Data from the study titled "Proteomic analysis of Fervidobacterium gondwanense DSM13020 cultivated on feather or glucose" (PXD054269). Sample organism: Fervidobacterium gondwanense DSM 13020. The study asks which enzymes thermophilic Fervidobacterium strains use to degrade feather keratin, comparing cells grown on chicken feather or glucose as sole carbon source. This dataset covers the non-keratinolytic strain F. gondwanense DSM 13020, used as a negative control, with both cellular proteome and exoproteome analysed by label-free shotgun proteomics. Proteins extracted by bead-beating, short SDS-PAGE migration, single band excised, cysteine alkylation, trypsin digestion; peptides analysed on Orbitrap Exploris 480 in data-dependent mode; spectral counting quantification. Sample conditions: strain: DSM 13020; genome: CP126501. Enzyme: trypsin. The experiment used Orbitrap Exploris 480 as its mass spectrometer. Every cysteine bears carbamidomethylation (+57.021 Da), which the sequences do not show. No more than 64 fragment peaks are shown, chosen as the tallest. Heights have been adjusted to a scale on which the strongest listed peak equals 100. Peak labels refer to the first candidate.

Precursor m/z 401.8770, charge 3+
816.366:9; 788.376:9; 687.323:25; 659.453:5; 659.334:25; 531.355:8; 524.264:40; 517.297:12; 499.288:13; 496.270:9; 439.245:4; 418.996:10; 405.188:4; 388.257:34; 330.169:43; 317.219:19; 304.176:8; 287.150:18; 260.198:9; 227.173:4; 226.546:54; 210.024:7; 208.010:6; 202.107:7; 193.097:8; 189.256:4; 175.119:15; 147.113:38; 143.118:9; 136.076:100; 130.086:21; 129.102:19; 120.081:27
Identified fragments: 120.081 -> Imm-F, 129.102 -> y1-H2O, 130.086 -> y1-NH3, 136.076 -> Imm-Y, 147.113 -> y1, 260.198 -> y2, 287.150 -> b2-NH3, 304.176 -> b2, 317.219 -> y3, 388.257 -> y4, 439.245 -> a3, 496.270 -> a4, 499.288 -> y5-H2O, 517.297 -> y5, 524.264 -> b4, 659.334 -> a5, 687.323 -> b5, 788.376 -> a6, 816.366 -> b6
Peptide: FRYGYEAGIK (99%)
Modifications: none
Theoretical neutral mass: 1202.6084 Da
Precursor error: +0.6 ppm
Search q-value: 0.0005
Protein: Nucleoside-binding protein (SAMN02745226_00224, A0A1M7RVM2)
Organism: Fervidobacterium gondwanense
Precursor neutral mass: 1202.609 Da
Residues the ladder does not order: F1-R2, Y3-G4